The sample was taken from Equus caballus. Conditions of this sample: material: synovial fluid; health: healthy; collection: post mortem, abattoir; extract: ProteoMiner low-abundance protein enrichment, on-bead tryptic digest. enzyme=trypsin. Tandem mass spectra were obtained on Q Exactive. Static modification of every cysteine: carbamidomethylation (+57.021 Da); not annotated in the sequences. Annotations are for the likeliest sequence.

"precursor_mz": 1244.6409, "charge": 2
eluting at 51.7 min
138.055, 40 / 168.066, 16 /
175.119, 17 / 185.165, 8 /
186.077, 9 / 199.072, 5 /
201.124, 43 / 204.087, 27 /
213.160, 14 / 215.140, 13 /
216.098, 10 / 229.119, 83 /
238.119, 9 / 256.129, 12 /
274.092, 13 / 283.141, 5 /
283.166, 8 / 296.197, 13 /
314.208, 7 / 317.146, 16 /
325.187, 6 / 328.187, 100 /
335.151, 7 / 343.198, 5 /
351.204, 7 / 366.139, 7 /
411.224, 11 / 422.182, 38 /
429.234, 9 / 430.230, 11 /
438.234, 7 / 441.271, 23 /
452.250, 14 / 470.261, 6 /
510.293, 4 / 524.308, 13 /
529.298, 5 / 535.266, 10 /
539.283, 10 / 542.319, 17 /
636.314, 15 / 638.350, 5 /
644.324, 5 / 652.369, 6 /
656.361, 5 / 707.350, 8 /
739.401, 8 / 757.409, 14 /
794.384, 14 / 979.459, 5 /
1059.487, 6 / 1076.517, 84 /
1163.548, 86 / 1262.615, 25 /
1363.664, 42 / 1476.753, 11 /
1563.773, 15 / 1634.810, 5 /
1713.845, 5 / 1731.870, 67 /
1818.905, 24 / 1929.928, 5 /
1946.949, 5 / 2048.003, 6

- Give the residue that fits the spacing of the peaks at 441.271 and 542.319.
  The gap comes to 101.048. The residue that fits is threonine (T), residue mass 101.048.

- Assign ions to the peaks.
  y1 175.119; internal IV-CO 185.165; a2 201.124; internal IV 213.160; internal LT 215.140; internal QS 216.098; b2 229.119; internal SPA-H2O 238.119; internal SPA 256.129; internal PGQ 283.141; internal VLT-H2O 296.197; internal VLT 314.208; internal TQS 317.146; internal LTQ-H2O 325.187; b3 328.187; y2 335.151; internal LTQ 343.198; y3 422.182; internal LTQS 430.230; b4 441.271; internal PASLT 470.261; b5-H2O 524.308; y4 535.266; b5 542.319; y5 636.314; b6-H2O 652.369; y6 707.350; b7-H2O 739.401; b7 757.409; y7 794.384; y9 979.459; y10-NH3 1059.487; y10 1076.517; y11 1163.548; y12 1262.615; y13 1363.664; y14 1476.753; y15 1563.773; y16 1634.810; y17-H2O 1713.845; y17 1731.870; y18 1818.905; y19-NH3 1929.928; y19 1946.949; y20 2048.003

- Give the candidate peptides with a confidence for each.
  DIVLTQSPASLTVSPGQSATISCR - 99%

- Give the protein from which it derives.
  Ig-like domain-containing protein (F6TED1), residues 21 to 44.

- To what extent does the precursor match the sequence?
  From the calculated m/z, 1244.6392, an error of +1.3 ppm follows.

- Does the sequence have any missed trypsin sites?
  None were missed.